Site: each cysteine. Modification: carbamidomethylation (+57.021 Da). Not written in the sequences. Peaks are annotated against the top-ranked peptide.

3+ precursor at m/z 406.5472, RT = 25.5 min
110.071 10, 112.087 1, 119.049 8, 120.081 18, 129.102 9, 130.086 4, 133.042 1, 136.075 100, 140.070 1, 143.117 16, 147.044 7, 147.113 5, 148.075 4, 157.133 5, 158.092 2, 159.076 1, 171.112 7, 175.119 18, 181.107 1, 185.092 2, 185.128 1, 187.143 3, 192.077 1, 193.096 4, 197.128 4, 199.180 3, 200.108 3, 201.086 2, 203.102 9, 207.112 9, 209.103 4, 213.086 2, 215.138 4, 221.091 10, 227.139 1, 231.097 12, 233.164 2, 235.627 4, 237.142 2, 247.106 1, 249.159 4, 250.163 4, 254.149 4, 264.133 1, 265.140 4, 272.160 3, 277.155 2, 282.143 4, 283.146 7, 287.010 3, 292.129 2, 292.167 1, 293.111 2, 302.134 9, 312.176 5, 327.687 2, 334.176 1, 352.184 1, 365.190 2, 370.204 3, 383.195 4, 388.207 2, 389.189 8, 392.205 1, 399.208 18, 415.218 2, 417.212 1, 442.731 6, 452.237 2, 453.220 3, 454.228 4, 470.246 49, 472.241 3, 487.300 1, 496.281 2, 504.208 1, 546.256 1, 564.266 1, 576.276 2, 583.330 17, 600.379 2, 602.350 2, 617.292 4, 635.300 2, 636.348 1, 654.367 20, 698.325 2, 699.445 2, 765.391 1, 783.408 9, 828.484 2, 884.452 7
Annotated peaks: 175.119 y1, 312.176 y2, 399.208 y3, 200.108 y3 2+, 470.246 y4, 235.627 y4 2+, 583.330 y5, 292.167 y5 2+, 654.367 y6, 327.687 y6 2+, 783.408 y7, 392.205 y7 2+, 884.452 y8, 442.731 y8 2+, 221.091 b2, 334.176 b3, 564.266 b5, 635.300 b6, 158.092 y1-NH3, 452.237 y4-H2O, 453.220 y4-NH3, 765.391 y7-H2O, 417.212 b4-H2O, 546.256 b5-H2O, 617.292 b6-H2O, 193.096 a2, 143.117 internal-GL-CO, 157.133 internal-AI-CO, 159.076 internal-AS, 171.112 internal-GL, 185.128 internal-AI, 187.143 internal-LT-CO, 197.128 internal-LT-H2O, 201.086 internal-EA, 203.102 internal-TE-CO, 213.086 internal-TE-H2O, 215.138 internal-LT, 231.097 internal-TE, 254.149 internal-GLT-H2O, 272.160 internal-GLT, 302.134 internal-TEA, 415.218 internal-LTEA, 110.071 Imm-H, 112.087 Imm-R-NH3, 136.075 Imm-Y
Call: YGLTEAIASHR
Estimated probability: 99%
Runners-up: none found
PTMs: none
Elemental formula: C53H84N16O17
Theoretical neutral mass: 1216.6200 Da
Error: -0.2 ppm
Intensity explained: 70%
Bond coverage: 9 of 10
Residues whose order the peaks leave open: Y1-G2

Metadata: The sample was sourced from Homo sapiens. Sample conditions: material: urine; clinical group: healthy; extract: protein fraction (ultrafiltration retentate, digested); fraction: fraction 6; method: LC-MS/MS, Q Exactive. Peptides were fragmented with HCD.